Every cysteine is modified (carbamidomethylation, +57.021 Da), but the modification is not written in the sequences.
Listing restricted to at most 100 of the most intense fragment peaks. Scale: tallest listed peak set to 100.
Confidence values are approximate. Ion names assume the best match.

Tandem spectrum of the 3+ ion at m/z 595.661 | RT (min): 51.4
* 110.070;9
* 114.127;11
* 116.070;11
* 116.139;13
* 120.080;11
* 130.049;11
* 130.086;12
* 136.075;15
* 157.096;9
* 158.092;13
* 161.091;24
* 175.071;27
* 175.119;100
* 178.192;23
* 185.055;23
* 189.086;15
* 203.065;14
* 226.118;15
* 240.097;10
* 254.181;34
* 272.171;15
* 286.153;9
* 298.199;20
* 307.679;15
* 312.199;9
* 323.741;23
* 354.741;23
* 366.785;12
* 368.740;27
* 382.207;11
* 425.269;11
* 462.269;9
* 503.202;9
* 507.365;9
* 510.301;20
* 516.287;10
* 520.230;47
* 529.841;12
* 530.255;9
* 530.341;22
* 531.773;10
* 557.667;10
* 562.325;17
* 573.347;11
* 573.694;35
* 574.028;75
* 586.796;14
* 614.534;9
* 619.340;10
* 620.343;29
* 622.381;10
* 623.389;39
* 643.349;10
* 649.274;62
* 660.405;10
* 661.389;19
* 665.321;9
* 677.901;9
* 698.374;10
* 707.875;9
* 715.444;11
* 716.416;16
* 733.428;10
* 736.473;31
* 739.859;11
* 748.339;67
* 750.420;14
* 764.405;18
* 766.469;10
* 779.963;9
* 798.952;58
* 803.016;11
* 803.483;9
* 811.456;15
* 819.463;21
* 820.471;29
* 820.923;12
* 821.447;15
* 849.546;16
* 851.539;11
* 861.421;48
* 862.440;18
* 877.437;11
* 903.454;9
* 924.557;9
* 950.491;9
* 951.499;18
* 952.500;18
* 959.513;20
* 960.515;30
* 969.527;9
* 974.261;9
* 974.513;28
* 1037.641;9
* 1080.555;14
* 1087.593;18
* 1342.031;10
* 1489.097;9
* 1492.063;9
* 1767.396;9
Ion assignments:
158.092 y1-NH3
161.091 a2
175.119 y1
189.086 b2
286.153 y2-NH3
503.202 y4-NH3
510.301 PQQK[Dimethyl] internal
520.230 y4
623.389 PQQK[Dimethyl]L internal
649.274 y5
698.374 b6
736.473 PQQK[Dimethyl]LI internal
748.339 y6
750.420 y12^2
798.952 y13^2
811.456 b7
861.421 y7
924.557 b8
974.513 y8
1037.641 b9
1087.593 y9
First choice: TSPQQK[Dimethyl]LIIVEGCQR - 85% / none of these - 15%
PTMs: dimethylation on K6
Chemical formula: C76H133N23O24S
Monoisotopic mass: 1783.9615 Da
Bond coverage: 9 of 14
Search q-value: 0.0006
Measured neutral mass: 1783.961 Da
Residues the ladder does not order: T1-S2, Q4-K6, G12-Q14

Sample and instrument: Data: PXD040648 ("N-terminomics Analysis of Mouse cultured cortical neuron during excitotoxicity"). Species: Mus musculus. Conditions of this sample: strain: C57BL/6; material: primary cortical neurons (embryonic, 7 days in vitro); medium: neurobasal medium with B27; extract: N-terminal peptide enrichment (TAILS); fraction: fraction 2. Proteins were digested with trypsin. MS2 spectra: HCD, acquired on LTQ Orbitrap.